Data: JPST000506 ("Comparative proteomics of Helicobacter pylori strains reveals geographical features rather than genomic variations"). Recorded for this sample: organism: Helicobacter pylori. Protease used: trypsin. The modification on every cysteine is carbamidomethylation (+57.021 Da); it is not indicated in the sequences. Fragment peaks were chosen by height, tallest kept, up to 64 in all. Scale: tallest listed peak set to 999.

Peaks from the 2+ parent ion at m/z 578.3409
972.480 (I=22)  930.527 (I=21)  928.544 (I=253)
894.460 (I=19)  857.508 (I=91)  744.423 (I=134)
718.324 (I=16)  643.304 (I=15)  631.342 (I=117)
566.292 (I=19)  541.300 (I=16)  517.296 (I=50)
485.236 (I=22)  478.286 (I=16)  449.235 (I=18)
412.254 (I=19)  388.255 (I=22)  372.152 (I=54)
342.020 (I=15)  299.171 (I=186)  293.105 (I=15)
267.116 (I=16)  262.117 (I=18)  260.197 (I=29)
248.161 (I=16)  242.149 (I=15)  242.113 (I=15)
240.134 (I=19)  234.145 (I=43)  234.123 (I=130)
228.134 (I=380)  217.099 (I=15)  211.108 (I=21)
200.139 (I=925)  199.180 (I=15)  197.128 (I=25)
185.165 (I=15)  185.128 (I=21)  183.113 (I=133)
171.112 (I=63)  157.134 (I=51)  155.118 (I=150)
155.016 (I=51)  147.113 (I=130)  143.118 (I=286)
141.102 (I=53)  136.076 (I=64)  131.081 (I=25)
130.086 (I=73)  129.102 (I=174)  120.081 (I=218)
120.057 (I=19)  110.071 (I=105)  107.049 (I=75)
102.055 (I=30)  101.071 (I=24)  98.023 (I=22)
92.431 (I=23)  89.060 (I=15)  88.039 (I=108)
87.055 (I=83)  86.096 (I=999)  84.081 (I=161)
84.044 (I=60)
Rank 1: NIALINEQIK
Confidence: firm, 99%
PTMs: none
Calculated monoisotopic mass: 1154.6659 Da
Share of listed intensity explained: 68%
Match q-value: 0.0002
Source protein: 1-deoxy-D-xylulose 5-phosphate reductoisomerase (dxr, Q9ZML6)
Neutral mass: 1154.667 Da
Ion assignments:
972.480 (I=22)(none)  930.527 (I=21)(none)  928.544 (I=253)(y8)
894.460 (I=19)(none)  857.508 (I=91)(y7)  744.423 (I=134)(y6)
718.324 (I=16)(none)  643.304 (I=15)(none)  631.342 (I=117)(y5)
566.292 (I=19)(none)  541.300 (I=16)(none)  517.296 (I=50)(y4)
485.236 (I=22)(int. INEQ)  478.286 (I=16)(none)  449.235 (I=18)(none)
412.254 (I=19)(b4)  388.255 (I=22)(y3)  372.152 (I=54)(int. NEQ)
342.020 (I=15)(none)  299.171 (I=186)(b3)  293.105 (I=15)(none)
267.116 (I=16)(none)  262.117 (I=18)(none)  260.197 (I=29)(y2)
248.161 (I=16)(none)  242.149 (I=15)(int. QI)  242.113 (I=15)(none)
240.134 (I=19)(none)  234.145 (I=43)(none)  234.123 (I=130)(none)
228.134 (I=380)(b2)  217.099 (I=15)(none)  211.108 (I=21)(b2-NH3)
200.139 (I=925)(a2)  199.180 (I=15)(none)  197.128 (I=25)(none)
185.165 (I=15)(none)  185.128 (I=21)(int. IA)  183.113 (I=133)(none)
171.112 (I=63)(none)  157.134 (I=51)(int. IA-CO)  155.118 (I=150)(none)
155.016 (I=51)(none)  147.113 (I=130)(y1)  143.118 (I=286)(none)
141.102 (I=53)(none)  136.076 (I=64)(none)  131.081 (I=25)(none)
130.086 (I=73)(y1-NH3)  129.102 (I=174)(y1-H2O)  120.081 (I=218)(none)
120.057 (I=19)(none)  110.071 (I=105)(none)  107.049 (I=75)(none)
102.055 (I=30)(immonium E)  101.071 (I=24)(immonium Q)  98.023 (I=22)(none)
92.431 (I=23)(none)  89.060 (I=15)(none)  88.039 (I=108)(none)
87.055 (I=83)(a1)  86.096 (I=999)(immonium L/I)  84.081 (I=161)(immonium K-NH3)
84.044 (I=60)(immonium E-H2O)